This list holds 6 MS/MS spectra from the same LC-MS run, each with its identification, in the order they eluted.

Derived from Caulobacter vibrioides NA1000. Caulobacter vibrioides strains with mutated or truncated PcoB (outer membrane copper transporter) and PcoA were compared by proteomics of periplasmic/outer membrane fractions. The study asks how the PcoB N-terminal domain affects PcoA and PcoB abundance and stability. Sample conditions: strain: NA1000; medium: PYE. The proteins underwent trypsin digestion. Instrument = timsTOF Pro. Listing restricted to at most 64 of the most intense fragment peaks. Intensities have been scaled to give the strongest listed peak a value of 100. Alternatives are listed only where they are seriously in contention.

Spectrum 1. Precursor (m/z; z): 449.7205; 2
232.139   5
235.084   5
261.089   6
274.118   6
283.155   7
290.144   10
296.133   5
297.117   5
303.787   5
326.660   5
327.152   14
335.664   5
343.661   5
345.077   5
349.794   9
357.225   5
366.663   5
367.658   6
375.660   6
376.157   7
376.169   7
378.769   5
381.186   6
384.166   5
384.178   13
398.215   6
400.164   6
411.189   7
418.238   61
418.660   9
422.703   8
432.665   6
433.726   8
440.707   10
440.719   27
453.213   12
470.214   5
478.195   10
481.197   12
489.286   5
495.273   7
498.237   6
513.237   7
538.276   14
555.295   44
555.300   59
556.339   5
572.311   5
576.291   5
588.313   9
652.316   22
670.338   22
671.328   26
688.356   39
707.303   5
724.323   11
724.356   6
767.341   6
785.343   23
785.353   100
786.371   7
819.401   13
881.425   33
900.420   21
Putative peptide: LDDHKDR
How sure: 99%
Competing matches: none found
Fragment assignments:
mz,ion
785.353,y6
418.238,y3
555.300,y4
440.719,precursor-H2O^2
670.338,y5
652.316,y5-H2O
538.276,y4-NH3
327.152,y5-NH3^2
384.178,y6-H2O^2
481.197,b4
724.323,b6
290.144,y2
381.186,int(DHK)
767.341,y6-H2O
326.660,y5-H2O^2
707.303,b6-NH3
335.664,y5^2

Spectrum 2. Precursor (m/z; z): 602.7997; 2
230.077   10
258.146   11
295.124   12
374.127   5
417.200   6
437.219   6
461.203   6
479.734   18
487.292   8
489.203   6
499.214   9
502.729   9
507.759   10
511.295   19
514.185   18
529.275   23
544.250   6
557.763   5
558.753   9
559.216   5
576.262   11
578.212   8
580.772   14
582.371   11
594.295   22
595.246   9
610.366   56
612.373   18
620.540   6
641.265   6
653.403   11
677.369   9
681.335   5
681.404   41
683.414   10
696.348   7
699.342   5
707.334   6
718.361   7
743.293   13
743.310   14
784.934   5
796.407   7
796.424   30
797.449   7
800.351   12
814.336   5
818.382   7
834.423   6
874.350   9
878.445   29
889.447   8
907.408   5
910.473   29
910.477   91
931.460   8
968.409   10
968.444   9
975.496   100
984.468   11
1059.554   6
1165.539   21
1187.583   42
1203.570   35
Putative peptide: RPVSAVADNFE
How sure: 99%
Competing matches: none found
Fragment assignments:
mz,ion
610.366,b6
681.404,b7
796.424,b8
910.473,b9
529.275,b10^2
594.295,precursor-NH3^2
511.295,b5
295.124,y2
258.146,int(VSA)
582.371,a6
595.246,y5
578.212,y5-NH3

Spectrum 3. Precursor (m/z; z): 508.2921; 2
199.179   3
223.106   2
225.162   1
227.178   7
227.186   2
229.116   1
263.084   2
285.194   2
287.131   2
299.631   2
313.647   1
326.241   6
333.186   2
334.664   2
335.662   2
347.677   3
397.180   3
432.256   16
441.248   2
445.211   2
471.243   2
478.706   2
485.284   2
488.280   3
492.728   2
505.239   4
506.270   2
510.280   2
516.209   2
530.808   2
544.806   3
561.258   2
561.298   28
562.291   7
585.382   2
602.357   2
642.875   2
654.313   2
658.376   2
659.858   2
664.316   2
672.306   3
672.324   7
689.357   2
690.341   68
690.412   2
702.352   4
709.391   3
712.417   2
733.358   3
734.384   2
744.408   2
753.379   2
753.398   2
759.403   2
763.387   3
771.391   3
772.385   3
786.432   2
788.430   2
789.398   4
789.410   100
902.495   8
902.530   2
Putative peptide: LLVEQ(deam)VTGR
How sure: 99%
Competing matches: none found
Fragment assignments:
mz,ion
789.410,y7
690.341,y6
561.298,y5
432.256,y4
902.495,y8
672.324,y6-H2O
227.178,b2
326.241,b3
772.385,y7-NH3
199.179,a2
771.391,y7-H2O
333.186,y3
471.243,int(LVEQ(deam))
229.116,int(VE)

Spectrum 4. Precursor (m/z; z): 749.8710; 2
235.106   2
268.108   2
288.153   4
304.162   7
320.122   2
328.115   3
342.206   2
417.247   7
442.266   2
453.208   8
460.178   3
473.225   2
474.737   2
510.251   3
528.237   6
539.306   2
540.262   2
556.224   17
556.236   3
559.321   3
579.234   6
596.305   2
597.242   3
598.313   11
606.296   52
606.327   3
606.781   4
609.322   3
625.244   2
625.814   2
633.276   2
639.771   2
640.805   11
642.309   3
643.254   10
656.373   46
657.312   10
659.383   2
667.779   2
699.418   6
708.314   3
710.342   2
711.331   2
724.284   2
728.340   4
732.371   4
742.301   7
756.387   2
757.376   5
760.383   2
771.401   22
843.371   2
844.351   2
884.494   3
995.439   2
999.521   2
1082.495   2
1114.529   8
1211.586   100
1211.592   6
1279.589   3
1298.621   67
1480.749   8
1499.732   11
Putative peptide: SLSPDDLDPAAIER
How sure: 99%
Competing matches: none found
Fragment assignments:
mz,ion
1298.621,y12
606.296,y11^2
656.373,y6
771.401,y7
556.224,int(PDDLD)
640.805,y12-H2O^2
1114.529,y10
304.162,y2
417.247,y3
1211.592,y11
288.153,b3
728.340,b7
597.242,b6-H2O
328.115,int(PDD)
559.321,y5
884.494,y8
710.342,b7-H2O
843.371,b8
999.521,y9
1082.495,b11

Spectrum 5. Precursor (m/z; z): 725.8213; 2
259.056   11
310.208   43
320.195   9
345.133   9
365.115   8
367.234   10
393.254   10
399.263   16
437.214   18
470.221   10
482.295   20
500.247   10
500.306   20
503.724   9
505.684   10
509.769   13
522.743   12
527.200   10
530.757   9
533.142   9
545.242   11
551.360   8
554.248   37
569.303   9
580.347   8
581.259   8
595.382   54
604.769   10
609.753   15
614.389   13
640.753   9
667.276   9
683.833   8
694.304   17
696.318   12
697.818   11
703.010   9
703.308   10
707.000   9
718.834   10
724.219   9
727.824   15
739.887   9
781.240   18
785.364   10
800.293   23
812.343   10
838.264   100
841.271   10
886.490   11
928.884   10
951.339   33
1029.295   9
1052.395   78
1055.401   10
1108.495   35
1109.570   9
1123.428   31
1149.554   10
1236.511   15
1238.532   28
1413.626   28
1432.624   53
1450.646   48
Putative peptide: LTLATLGDTGYSSN, carrying a calcium ion in place of two protons (+37.947 Da) at an undetermined site
How sure: 90%
Competing matches: none found
Fragment assignments:
mz,ion
838.264,y8
1052.395,y10
595.382,b6-H2O
1450.646,precursor
310.208,b3-H2O
951.339,y9
1123.428,y11
482.295,b5-H2O
500.306,b5
781.240,y7
399.263,b4
1236.511,y12
527.200,y5

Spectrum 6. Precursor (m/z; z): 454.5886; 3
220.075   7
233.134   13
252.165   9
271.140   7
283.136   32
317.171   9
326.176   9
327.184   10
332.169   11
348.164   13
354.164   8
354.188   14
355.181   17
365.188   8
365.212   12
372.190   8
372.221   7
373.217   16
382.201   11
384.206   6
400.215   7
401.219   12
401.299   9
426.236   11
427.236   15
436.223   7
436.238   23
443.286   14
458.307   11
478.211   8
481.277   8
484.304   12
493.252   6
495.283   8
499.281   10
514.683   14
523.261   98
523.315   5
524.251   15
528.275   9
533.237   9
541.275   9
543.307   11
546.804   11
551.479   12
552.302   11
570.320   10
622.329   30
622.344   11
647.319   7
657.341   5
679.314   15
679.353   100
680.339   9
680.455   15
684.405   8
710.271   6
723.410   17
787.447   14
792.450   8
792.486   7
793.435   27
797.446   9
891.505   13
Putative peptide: AGATAVVIGVSAW(kyn)R
How sure: 90%
Competing matches: none found
Fragment assignments:
mz,ion
679.353,y6
523.261,y4
283.136,b4-H2O
622.329,y5
436.238,y3
891.505,y8
348.164,y2-NH3
570.320,b7
365.188,y2
372.190,b5
792.450,y7